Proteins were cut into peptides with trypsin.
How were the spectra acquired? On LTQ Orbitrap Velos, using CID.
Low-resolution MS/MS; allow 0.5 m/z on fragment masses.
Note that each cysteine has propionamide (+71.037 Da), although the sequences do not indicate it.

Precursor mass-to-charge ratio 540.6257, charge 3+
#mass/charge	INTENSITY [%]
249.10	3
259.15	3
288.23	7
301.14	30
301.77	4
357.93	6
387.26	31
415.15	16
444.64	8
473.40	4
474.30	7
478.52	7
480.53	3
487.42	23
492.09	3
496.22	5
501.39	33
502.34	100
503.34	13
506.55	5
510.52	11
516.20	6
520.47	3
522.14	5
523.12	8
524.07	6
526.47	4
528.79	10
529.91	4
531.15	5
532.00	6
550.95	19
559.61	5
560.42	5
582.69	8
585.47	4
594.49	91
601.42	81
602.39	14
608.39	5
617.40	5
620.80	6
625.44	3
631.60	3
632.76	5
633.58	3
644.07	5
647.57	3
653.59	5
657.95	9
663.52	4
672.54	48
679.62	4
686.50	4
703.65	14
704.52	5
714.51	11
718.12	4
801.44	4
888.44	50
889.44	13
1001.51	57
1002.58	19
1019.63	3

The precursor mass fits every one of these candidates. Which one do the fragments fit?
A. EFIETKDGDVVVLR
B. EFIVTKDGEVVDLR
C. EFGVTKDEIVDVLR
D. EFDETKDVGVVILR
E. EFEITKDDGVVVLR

Choice C, EFGVTKDEIVDVLR.

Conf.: 99%
Ion assignments:
- a2, 249.10
- b2-H2O, 259.15
- y2, 288.23
- y5++, 301.14
- y3, 387.26
- b4-H2O, 415.15
- b9-H2O++, 501.39
- y4, 502.34
- y4 isotope, 503.34
- b9++, 510.52
- b10-H2O++, 550.95
- y10++, 594.49
- y5, 601.42
- y5 isotope, 602.39
- b11++, 617.40
- y11++, 644.07
- b12-H2O++, 657.95
- y12++, 672.54
- y6, 714.51
- b8-H2O, 888.44
- b8-H2O isotope, 889.44
- b9-H2O, 1001.51
- b9-H2O isotope, 1002.58
- b9, 1019.63